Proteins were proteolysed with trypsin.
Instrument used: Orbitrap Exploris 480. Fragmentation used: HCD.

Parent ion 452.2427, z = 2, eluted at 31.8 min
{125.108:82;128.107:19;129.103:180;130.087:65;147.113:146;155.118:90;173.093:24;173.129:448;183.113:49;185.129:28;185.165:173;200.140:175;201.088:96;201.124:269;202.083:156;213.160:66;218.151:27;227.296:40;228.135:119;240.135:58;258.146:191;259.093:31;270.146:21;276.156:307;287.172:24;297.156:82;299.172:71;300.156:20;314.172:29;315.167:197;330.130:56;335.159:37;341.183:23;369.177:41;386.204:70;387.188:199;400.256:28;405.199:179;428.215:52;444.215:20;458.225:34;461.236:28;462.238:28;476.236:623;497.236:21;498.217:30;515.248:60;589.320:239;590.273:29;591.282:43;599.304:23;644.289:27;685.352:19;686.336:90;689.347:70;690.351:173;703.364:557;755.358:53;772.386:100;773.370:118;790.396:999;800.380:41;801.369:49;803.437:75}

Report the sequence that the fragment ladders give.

In neutral form, the 2+ precursor at m/z 452.2427 has a mass of 902.471 Da.

y ions in order from the C-terminus, measured from water plus a proton (19.018):
y1 147.113: +128.095 = K
y2 276.156: +129.043 = E
y3 405.199: +129.043 = E
y4 476.236: +71.037 = A
y5 589.320: +113.084 = L/I
y6 703.364: +114.044 = N
y7 790.396: +87.032 = S
From the end of the y ladder to the whole peptide (MH+): 113.08 = L/I

b series, read from the N-terminus, beginning at a proton (1.007):
b2 201.124: +200.117 = a gap that fits L/I + S, or T + V (order open)
b3 315.167: +114.043 = N

Assigned peptide LSNIAEEK, theoretical mass 902.471 Da. Telling L from I takes more than these masses.

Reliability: secure
Ion assignments: 790.396 [y7] | 476.236 [y4] | 703.364 [y6] | 173.129 [a2] | 276.156 [y2] | 201.124 [b2] | 589.320 [y5] | 387.188 [y3-H2O] | 315.167 [b3] | 258.146 [y2-H2O] | 129.103 [y1-H2O] | 405.199 [y3] | 200.140 [int(NI-CO)] | 202.083 [int(SN)] | 147.113 [y1] | 228.135 [int(NI)] | 773.370 [y7-NH3] | 772.386 [y7-H2O] | 201.088 [int(AE)] | 686.336 [y6-NH3] | 297.156 [b3-H2O] | 299.172 [int(NIA)] | 386.204 [int(SNIA)] | 130.087 [y1-NH3] | 330.130 [int(AEE)] | 428.215 [int(NIAE)] | 183.113 [b2-H2O] | 458.225 [y4-H2O] | 259.093 [int(EE)] | 314.172 [int(IAE)] | 185.129 [int(IA)] | 173.093 [int(AE-CO)] | 287.172 [a3] | 685.352 [y6-H2O]